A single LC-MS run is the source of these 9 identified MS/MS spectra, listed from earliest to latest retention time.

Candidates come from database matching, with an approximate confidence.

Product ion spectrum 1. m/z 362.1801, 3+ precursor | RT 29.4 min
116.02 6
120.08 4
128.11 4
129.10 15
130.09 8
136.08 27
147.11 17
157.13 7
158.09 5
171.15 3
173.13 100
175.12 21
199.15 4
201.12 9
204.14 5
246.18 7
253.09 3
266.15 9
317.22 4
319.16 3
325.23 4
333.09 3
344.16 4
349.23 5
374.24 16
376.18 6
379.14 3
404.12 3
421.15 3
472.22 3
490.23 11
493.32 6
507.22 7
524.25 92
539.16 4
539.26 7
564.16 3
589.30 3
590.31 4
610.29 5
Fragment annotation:
147.11  y(1)
246.18  y(2)
317.22  y(3)
374.24  y(4)
129.10  y(1)-H2O
130.09  y(1)-NH3
421.15  b(4)-NH3
Potential peptides: {"NDHAC(+57.02)LGAVK": "fairly high"}
Elemental formula: C44H73N15O15S
Precursor mass error: +4.9 ppm
Explained intensity: 15%
Backbone bonds with an ion: 4 of 9
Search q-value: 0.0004

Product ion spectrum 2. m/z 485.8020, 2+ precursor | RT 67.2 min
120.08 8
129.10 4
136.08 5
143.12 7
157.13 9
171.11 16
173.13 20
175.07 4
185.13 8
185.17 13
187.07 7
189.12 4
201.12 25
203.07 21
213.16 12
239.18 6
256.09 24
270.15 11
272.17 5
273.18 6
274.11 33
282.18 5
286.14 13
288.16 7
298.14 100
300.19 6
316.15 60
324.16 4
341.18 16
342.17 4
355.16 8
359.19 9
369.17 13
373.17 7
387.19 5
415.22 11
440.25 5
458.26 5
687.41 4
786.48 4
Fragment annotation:
687.41  y(6)
786.48  y(7)
185.13  b(2)
129.10  y(1)-H2O
157.13  a(2)
Potential peptides: {"LAVVQAIEK": "fairly high"}
Elemental formula: C44H79N11O13
Precursor mass error: +3.7 ppm
Explained intensity: 5%
Backbone bonds with an ion: 2 of 8
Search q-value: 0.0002

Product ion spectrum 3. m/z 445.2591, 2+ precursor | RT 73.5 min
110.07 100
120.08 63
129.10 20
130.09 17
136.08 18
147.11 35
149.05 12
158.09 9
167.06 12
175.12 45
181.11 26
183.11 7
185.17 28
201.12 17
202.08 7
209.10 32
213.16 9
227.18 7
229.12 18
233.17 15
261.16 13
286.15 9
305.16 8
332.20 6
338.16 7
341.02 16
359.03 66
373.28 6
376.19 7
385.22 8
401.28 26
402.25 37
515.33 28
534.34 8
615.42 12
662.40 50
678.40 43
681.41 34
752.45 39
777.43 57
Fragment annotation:
175.12  y(1)
534.34  y(4)
681.41  y(5)
752.45  y(6)
209.10  b(2)
158.09  y(1)-NH3
305.16  y(2)-NH3
338.16  b(3)-H2O
181.11  a(2)
332.20  int. AFL
110.07  Imm-H
120.08  Imm-F
Potential peptides: {"HAFLVFR": "high"}
Elemental formula: C44H64N12O8
Precursor mass error: +7.5 ppm
Explained intensity: 39%
Backbone bonds with an ion: 4 of 6
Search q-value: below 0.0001

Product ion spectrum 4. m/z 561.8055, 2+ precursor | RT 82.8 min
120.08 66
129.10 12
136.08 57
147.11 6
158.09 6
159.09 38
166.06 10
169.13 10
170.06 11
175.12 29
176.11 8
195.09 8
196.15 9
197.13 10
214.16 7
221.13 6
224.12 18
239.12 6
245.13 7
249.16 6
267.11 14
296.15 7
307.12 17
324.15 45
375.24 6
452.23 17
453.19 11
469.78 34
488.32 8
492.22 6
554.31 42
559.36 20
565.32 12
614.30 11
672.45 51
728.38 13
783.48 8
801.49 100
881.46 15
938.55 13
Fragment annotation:
175.12  y(1)
614.30  y(4)
881.46  y(7)
158.09  y(1)-NH3
214.16  a(2)
120.08  Imm-F
136.08  Imm-Y
Potential peptides: {"QLGPIFYER": "fairly high"}
Elemental formula: C53H79N13O14
Precursor mass error: +8.5 ppm
Explained intensity: 25%
Backbone bonds with an ion: 3 of 8
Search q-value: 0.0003
Species: Bombyx mori

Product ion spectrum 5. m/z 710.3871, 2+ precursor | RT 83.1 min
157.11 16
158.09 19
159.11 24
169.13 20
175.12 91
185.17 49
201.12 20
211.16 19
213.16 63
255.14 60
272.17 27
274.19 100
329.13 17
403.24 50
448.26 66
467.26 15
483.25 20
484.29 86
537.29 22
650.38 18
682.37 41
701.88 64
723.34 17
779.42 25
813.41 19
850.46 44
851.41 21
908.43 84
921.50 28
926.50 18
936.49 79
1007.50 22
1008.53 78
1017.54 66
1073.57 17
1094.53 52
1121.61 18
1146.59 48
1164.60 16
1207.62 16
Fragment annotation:
175.12  y(1)
274.19  y(2)
403.24  y(3)
936.49  y(8)
1164.60  y(10)
484.29  b(4)
1017.54  b(9)
1146.59  b(10)
157.11  y(1)-H2O
158.09  y(1)-NH3
467.26  b(4)-NH3
701.88  parent-NH3²⁺
185.17  int. VL-CO
201.12  int. IS
213.16  int. VL
Potential peptides: {"RVLDFAISDEVR": "fairly high"}
Elemental formula: C62H102N18O20
Precursor mass error: +5.5 ppm
Explained intensity: 50%
Backbone bonds with an ion: 5 of 11
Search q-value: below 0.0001
Species: Bombyx mori

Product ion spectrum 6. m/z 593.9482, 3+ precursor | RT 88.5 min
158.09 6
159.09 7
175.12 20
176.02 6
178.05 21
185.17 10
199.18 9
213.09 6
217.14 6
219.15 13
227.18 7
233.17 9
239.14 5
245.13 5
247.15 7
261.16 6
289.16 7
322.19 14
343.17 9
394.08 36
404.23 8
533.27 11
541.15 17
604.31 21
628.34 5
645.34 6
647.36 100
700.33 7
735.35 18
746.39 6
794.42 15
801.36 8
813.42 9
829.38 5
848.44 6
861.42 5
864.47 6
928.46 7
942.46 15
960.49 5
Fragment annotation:
175.12  y(1)
404.23  y(4)
533.27  y(5)
604.31  y(6)
735.35  y(7)
848.44  y(8)
801.36  b(9)
158.09  y(1)-NH3
185.17  a(2)
Potential peptides: {"VIC(+57.02)GGGAGEMLMAEAASR": "fairly high"}
Elemental formula: C71H122N22O25S3
Precursor mass error: +6.4 ppm
Explained intensity: 22%
Backbone bonds with an ion: 7 of 17
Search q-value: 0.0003
Species: Bombyx mori

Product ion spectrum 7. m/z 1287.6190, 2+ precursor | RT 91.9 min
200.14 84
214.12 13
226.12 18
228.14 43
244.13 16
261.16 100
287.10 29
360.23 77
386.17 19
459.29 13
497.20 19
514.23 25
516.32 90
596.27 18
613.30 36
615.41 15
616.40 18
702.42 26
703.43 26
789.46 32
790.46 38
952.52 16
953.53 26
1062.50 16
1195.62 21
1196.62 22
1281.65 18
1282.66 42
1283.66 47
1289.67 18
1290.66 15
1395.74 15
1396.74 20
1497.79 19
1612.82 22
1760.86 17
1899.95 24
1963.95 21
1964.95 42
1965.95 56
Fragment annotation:
261.16  y(2)
360.23  y(3)
459.29  y(4)
516.32  y(5)
702.42  y(7)
789.46  y(8)
952.52  y(9)
1281.65  y(12)
228.14  b(2)
514.23  b(5)
613.30  b(6)
244.13  y(2)-NH3
497.20  b(5)-NH3
596.27  b(6)-NH3
200.14  a(2)
214.12  int. NV
287.10  int. DGN
386.17  int. DGNV
Potential peptides: {"NIDGNVGFM(+15.99)DTLSNQYSSVGVVNK": "fairly high"}
Elemental formula: C109H172N30O40S
Precursor mass error: +6.5 ppm
Explained intensity: 55%
Backbone bonds with an ion: 11 of 23
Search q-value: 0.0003

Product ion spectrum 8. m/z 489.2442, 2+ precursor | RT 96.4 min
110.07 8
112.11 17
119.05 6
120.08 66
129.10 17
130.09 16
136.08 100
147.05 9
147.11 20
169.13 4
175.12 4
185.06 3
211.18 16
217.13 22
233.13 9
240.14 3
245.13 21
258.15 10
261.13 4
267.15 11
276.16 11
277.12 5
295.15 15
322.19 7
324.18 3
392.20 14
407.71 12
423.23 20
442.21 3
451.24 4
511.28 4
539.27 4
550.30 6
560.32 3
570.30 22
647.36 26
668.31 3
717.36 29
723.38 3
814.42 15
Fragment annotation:
147.11  y(1)
276.16  y(2)
423.23  y(3)
570.30  y(4)
717.36  y(5)
814.42  y(6)
407.71  y(6)²⁺
261.13  b(2)
129.10  y(1)-H2O
130.09  y(1)-NH3
258.15  y(2)-H2O
233.13  a(2)
217.13  int. PF-CO
245.13  int. PF
267.15  int. FF-CO
277.12  int. FE
295.15  int. FF
392.20  int. PFF
442.21  int. FFF
539.27  int. PFFF
668.31  int. PFFFE
120.08  Imm-F
136.08  Imm-Y
Potential peptides: {"YPFFFEK": "high"}
Elemental formula: C52H64N8O11
Precursor mass error: +4.5 ppm
Explained intensity: 78%
Backbone bonds with an ion: 6 of 6
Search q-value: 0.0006
Species: Bombyx mori

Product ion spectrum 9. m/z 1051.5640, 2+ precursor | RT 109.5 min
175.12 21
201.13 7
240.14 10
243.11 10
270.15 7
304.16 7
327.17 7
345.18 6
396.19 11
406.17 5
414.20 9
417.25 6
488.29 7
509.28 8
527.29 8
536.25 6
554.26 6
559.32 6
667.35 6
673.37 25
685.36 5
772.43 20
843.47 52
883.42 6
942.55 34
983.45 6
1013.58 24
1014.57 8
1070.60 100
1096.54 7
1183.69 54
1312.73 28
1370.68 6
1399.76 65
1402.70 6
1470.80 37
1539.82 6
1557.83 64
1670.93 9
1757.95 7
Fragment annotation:
175.12  y(1)
304.16  y(2)
417.25  y(3)
559.32  y(5)
673.37  y(6)
772.43  y(7)
843.47  y(8)
942.55  y(9)
1013.58  y(10)
1070.60  y(11)
1183.69  y(12)
1312.73  y(13)
1399.76  y(14)
1470.80  y(15)
1557.83  y(16)
1670.93  y(17)
1757.95  y(18)
345.18  b(4)
1539.82  y(16)-H2O
240.14  b(3)-H2O
327.17  b(4)-H2O
414.20  b(5)-H2O
527.29  b(6)-H2O
685.36  b(8)-H2O
201.13  int. SL
Potential peptides: {"GSLSSLSASELGAVAVNAAIER": "high"}
Elemental formula: C88H152N26O33
Precursor mass error: +5.7 ppm
Explained intensity: 86%
Backbone bonds with an ion: 17 of 21
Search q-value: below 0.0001

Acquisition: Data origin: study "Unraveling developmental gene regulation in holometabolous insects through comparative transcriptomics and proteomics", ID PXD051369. Material from Bombyx mori was analysed. Recorded for this sample: material: whole animal; time: egg, freshly laid (white); stage: egg. Proteolysis was carried out with trypsin. MS/MS on Orbitrap Exploris 480, fragmentation by HCD.